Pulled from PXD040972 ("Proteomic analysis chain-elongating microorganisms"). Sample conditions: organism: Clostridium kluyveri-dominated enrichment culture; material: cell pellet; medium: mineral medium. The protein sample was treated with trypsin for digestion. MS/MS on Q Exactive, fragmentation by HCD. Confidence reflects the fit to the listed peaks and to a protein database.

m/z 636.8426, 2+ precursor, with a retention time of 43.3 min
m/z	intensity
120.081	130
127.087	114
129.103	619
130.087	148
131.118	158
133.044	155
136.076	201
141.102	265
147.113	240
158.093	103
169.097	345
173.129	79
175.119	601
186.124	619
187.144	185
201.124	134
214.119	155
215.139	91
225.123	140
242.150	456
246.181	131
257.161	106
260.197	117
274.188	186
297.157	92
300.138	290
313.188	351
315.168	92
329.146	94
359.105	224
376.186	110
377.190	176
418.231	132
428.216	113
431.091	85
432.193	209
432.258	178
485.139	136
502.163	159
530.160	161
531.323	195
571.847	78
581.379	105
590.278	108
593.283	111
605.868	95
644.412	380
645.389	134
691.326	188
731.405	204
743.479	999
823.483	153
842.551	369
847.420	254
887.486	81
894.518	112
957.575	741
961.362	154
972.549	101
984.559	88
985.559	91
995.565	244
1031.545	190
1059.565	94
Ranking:
#1 IQAIGVTGN(deam)GDVK (prob. 0.98)
Mods: deamidation on N9; Elemental formula: C54H93N15O20; Theoretical neutral mass: 1271.6721 Da; Mass error: -1.2 ppm; Backbone bonds with an ion: 8 of 12; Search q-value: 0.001; Residues the ladder does not order: I1-Q2, G5-V6, G8-N9, G10-D11
Explained peaks: 129.103 = y1-H2O; 130.087 = y1-NH3; 147.113 = y1; 225.123 = b2-NH3; 242.150 = b2; 246.181 = y2; 313.188 = b3; 418.231 = y4; 590.278 = y6; 691.326 = y7; 847.420 = y9; 1031.545 = y11